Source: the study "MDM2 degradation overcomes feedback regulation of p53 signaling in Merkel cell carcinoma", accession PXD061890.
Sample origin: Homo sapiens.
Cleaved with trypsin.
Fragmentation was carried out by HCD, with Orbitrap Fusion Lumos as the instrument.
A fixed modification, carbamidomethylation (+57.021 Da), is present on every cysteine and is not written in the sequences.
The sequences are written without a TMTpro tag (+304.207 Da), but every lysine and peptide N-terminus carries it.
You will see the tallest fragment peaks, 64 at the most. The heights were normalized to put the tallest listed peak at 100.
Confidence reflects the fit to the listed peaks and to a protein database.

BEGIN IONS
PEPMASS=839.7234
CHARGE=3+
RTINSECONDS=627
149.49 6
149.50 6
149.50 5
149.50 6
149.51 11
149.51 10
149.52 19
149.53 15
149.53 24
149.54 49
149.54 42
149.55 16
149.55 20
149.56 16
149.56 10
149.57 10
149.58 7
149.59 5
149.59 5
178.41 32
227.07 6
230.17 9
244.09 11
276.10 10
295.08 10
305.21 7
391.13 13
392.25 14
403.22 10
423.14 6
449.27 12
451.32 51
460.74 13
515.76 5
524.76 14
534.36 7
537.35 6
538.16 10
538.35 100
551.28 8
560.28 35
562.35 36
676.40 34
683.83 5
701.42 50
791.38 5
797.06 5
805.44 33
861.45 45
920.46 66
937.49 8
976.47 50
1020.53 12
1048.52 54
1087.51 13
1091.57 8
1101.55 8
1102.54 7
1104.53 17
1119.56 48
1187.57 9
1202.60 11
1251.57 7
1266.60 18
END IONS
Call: SGLNEDQAM[+15.9949]M[+15.9949]QDCYSK, firm, 99%
Formula: C90[13C]14H167N23[15N]4O38S3; Calculated mass: 2516.1479 Da; Error: +0.2 ppm; Share of listed intensity explained: 64%; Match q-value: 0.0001; Protein: Serine/threonine-protein kinase SMG1 (SMG1, Q96Q15); Protein positions: 1917-1932; Protein's organism: Homo sapiens; Observed mass: 2516.148 Da; Order not shown by the fragments: none
What each peak is: 538.35 -> y2+, 920.46 -> b6+, 1048.52 -> b7+, 451.32 -> y1+, 701.42 -> y3+, 976.47 -> y5+, 1119.56 -> b8+, 861.45 -> y4+, 562.35 -> b3+, 676.40 -> b4+, 805.44 -> b5+, 1266.60 -> b9+, 1104.53 -> y6+, 392.25 -> b1+, 1087.51 -> y6-NH3+, 391.13 -> internal M[+15.9949]QD, 1020.53 -> a7+, 449.27 -> b2+, 1202.60 -> b9-CH4SO+, 244.09 -> internal NE, 295.08 -> internal M[+15.9949]M[+15.9949], 276.10 -> internal M[+15.9949]Q, 538.16 -> internal M[+15.9949]M[+15.9949]QD, 1187.57 -> y7-CH4SO+, 1091.57 -> a8+, 1101.55 -> b8-H2O+, 305.21 -> whole tag, 534.36 -> a3+, 1251.57 -> y7+, 1102.54 -> b8-NH3+, 423.14 -> internal M[+15.9949]M[+15.9949]Q